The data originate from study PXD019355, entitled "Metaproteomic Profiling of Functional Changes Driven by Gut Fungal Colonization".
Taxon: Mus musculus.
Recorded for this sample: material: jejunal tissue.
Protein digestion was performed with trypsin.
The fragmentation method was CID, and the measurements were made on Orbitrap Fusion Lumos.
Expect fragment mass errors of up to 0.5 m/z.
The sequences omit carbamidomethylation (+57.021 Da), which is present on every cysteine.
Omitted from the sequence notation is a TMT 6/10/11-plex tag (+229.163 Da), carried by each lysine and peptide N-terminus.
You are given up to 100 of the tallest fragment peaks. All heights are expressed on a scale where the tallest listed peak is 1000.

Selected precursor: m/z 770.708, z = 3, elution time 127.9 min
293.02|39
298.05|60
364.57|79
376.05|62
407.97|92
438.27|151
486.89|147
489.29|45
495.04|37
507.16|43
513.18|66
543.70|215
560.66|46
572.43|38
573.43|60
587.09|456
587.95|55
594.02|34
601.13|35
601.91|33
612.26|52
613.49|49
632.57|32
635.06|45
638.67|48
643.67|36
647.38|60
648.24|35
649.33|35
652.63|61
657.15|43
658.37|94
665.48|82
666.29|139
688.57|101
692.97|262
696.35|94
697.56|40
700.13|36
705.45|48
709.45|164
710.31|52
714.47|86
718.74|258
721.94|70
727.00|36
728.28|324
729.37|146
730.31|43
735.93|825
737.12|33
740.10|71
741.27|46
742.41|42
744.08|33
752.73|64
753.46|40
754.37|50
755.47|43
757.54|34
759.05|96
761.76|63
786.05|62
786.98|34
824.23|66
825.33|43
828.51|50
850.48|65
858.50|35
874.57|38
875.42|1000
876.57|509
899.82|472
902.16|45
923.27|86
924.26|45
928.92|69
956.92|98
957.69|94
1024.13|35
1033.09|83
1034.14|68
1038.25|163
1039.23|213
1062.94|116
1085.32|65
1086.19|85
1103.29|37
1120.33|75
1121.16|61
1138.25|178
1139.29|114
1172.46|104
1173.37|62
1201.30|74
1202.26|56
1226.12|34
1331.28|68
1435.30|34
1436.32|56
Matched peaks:
  513.18 y4
  612.26 y5
  740.10 y6
  1138.25 y9
  657.15 b4
  728.28 b5
  875.42 b6
  438.27 b6 2+
  486.89 b7 2+
  1172.46 b9
  587.09 b9 2+
  692.97 b11 2+
  899.82 b14 2+
  956.92 b15 2+
  1038.25 b16 2+
  495.04 y4-H2O
  729.37 b5 13C
  876.57 b6 13C
  1139.29 y9 13C
  1173.37 b9 13C
Candidate sequences:
  GQELAFPLSPDWQVDYES | 90%
Modified residues: only the fixed ones; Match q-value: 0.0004; Protein's organism: Mus musculus; Precursor neutral mass: 2309.102 Da; Cleavage: one end was not made by the enzyme; Residues the ladder does not order: G1-L4, L8-S9, P10-D11, E17-S18